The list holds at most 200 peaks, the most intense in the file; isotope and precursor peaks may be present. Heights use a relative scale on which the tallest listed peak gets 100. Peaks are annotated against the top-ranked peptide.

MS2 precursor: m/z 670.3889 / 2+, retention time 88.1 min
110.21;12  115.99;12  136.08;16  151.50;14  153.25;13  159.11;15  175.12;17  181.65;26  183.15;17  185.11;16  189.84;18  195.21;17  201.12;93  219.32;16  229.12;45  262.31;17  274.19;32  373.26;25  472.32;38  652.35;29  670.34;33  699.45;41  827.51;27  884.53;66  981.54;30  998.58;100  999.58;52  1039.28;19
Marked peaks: 175.12 is y1 +R | 274.19 is y2 +V | 373.26 is y3 +V | 472.32 is y4 +V | 699.45 is y6 +NI | 827.51 is y7 +Q | 884.53 is y8 +G | 998.58 is y9 +N | 229.12 is b2 +DL | 981.54 is y9-17 | 201.12 is a2 | 999.58 is y9 iso1
Leading candidate: DLLNGQNIVVVR
Estimated probability: 0.99
Other contenders: none close
Monoisotopic mass: 1338.7619 Da
Precursor error: +1.0 ppm
Backbone bonds with an ion: 9 of 11
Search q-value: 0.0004
Residues the ladder does not order: D1-L2, N7-I8

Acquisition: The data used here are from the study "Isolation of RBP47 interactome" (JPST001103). The sample was obtained from Arabidopsis thaliana. The digest was prepared with trypsin. Spectrometer: LTQ Orbitrap.